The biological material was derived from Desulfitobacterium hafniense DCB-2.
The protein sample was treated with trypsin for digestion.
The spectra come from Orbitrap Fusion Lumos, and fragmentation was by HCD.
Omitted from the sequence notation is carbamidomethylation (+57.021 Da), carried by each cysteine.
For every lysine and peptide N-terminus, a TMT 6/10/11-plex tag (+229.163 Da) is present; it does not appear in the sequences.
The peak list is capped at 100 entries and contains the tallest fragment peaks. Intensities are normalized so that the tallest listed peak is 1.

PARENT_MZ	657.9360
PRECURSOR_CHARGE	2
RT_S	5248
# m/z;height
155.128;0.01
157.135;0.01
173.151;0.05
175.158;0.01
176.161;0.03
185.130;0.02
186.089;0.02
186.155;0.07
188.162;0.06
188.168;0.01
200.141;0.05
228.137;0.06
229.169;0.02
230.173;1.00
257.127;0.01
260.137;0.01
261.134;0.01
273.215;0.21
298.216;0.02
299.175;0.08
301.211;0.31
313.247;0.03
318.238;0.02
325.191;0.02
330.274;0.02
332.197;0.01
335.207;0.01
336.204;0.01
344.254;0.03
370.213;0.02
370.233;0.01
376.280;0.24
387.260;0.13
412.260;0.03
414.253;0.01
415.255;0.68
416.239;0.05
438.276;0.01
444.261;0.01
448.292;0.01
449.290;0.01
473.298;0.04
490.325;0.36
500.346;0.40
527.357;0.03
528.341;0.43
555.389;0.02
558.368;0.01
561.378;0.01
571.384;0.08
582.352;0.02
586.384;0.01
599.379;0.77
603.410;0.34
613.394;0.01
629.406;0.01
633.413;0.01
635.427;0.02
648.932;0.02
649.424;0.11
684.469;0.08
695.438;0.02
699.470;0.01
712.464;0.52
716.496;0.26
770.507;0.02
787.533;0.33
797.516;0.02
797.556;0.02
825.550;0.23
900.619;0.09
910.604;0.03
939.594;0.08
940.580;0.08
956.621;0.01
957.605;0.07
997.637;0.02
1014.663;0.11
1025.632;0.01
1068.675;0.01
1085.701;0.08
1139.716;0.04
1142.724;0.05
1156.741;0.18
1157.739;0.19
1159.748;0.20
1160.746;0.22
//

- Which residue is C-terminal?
  Lysine (K)

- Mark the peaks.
  230.17 is whole tag, 599.38 is b4, 415.26 is b2, 712.46 is b5, 528.34 is b3, 500.35 is a3, 490.33 is y2, 603.41 is y3, 787.53 is y5, 301.21 is b1, 716.50 is y4, 376.28 is y1, 825.55 is b6, 273.22 is a1, 387.26 is a2, 1014.66 is y7, 649.42 is precursor-NH3++, 900.62 is y6, 299.18 is NIA internal, 939.59 is b7, 684.47 is a5, 571.38 is a4, 228.14 is NI internal, 200.14 is NI-CO internal, 473.30 is y2-NH3, 412.26 is NIAL internal, 997.64 is y7-NH3, 185.13 is IA internal, 648.93 is precursor-H2O++, 582.35 is b4-NH3, 797.56 is a6, 298.22 is IAL internal, 770.51 is y5-NH3, 695.44 is b5-NH3, 157.14 is IA-CO internal, 586.38 is y3-NH3, 699.47 is y4-NH3

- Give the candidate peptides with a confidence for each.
  ANIALLNK (confident, 99%)

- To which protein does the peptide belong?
  Inner-membrane translocator (Dhaf_4552, B8FWQ5), residues 109 to 116.

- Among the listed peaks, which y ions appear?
  y1, y2, y3, y4, y5, y6 and y7.